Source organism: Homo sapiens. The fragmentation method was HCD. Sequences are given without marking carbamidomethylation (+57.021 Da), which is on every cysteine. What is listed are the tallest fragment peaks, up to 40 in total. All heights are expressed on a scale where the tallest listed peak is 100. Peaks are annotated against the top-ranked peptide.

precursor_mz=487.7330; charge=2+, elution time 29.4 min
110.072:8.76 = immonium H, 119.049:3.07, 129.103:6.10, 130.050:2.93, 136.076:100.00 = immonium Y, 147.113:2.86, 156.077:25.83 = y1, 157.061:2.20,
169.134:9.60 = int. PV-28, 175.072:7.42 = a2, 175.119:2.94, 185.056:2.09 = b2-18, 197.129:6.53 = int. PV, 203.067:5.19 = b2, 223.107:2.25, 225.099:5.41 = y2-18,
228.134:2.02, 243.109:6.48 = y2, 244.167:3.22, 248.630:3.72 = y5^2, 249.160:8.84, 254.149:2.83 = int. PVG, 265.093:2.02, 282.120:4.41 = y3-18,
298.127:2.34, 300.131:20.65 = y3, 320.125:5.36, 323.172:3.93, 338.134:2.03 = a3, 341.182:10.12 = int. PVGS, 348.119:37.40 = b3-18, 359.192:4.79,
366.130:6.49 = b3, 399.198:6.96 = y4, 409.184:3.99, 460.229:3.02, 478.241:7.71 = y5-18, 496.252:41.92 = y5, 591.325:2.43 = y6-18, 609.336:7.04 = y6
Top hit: DSYLPVGSH (confident, 99%)
Modified residues: none
Precursor error: +1.0 ppm
Intensity explained: 84%
Bonds covered: 7 of 8
Precursor neutral mass: 973.451 Da